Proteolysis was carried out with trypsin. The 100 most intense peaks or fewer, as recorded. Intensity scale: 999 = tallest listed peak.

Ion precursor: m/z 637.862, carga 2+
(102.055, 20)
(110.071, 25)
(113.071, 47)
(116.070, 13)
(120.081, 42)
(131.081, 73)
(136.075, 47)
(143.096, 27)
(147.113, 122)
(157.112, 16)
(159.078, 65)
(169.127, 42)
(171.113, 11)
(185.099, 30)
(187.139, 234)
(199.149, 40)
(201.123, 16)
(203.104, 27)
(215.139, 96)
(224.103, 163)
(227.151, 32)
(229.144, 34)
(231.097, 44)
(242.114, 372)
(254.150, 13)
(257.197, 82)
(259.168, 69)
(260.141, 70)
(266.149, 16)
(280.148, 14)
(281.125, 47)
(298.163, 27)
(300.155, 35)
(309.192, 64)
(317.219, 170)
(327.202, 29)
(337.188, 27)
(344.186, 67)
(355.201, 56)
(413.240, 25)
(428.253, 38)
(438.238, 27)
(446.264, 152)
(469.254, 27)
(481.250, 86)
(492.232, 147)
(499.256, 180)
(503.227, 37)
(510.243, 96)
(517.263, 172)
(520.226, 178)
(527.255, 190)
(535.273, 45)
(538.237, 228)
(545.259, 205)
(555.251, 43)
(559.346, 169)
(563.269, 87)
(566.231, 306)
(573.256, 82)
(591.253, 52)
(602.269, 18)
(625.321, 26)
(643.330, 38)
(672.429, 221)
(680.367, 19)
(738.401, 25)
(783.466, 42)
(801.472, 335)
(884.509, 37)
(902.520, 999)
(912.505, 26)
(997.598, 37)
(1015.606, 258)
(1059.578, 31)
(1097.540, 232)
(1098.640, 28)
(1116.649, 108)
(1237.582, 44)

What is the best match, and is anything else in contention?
{"GTTLTELLEGLK": "99%"}

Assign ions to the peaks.
immonium E	102.055
a2	131.081
y1	147.113
b2	159.078
int(GL)	171.113
int(TT)	203.104
int(TL)	215.139
int(TE)	231.097
b3-18	242.114
int(LEG)	300.155
y3	317.219
b4-18	355.201
int(LLEG)	413.240
y4-18	428.253
y4	446.264
y5	559.346
y6	672.429
y7-18	783.466
y7	801.472
y8-18	884.509
y8	902.520
y9-18	997.598
y9	1015.606
y10-18	1098.640
y10	1116.649

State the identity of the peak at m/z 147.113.
mz=147.113; ion=y1; description=the last residue (K), charge 1+

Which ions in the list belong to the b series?
b2.

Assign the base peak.
The ion observed at m/z 902.520 is y8. It represents the last 8 residues (TELLEGLK), charge 1+.

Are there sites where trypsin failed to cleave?
None were missed.